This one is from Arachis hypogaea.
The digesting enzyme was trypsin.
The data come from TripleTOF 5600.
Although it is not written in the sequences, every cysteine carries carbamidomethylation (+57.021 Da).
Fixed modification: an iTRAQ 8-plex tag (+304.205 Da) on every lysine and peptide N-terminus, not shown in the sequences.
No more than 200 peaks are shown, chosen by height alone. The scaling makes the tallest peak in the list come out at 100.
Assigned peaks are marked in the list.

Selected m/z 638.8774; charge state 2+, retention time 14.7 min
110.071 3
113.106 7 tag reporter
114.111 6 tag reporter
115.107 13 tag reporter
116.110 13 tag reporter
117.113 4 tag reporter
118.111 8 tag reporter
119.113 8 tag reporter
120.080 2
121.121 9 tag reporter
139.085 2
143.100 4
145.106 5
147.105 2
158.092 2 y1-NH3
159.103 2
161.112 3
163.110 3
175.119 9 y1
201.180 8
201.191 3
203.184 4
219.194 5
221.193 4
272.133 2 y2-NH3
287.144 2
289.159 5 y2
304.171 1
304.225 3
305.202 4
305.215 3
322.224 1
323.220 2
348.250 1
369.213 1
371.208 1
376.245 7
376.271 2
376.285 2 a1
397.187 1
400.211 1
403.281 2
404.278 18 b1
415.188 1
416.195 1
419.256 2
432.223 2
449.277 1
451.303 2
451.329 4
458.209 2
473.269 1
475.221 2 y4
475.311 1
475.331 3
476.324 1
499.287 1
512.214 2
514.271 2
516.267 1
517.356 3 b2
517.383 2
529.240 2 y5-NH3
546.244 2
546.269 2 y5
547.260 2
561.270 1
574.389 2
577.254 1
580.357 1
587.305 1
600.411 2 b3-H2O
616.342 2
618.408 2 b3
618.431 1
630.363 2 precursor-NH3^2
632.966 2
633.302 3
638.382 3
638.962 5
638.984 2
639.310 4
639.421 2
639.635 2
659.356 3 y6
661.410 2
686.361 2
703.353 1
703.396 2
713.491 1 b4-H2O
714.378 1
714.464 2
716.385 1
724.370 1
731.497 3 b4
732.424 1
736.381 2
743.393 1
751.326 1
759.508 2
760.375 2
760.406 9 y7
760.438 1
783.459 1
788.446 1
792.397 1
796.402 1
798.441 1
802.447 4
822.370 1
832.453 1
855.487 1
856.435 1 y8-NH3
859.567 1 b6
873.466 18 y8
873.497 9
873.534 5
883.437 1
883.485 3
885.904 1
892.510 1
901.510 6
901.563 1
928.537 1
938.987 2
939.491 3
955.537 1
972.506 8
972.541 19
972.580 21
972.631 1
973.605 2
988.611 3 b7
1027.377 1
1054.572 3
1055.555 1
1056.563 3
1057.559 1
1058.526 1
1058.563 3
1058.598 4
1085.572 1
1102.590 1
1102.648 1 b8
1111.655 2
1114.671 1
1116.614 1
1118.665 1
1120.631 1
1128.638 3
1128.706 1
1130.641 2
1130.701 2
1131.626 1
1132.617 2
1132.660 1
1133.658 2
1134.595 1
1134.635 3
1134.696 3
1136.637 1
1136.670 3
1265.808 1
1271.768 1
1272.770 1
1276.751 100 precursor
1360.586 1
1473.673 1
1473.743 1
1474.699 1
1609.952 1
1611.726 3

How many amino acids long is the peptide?
9 amino acid residues.

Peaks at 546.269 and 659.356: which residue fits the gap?
It works out to 113.087, which fits leucine or isoleucine (L/I) (residue mass 113.084).

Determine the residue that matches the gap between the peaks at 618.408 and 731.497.
A gap of 113.089 fits leucine or isoleucine (L/I), residue mass 113.084.

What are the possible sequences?
VITIAGENR (secure)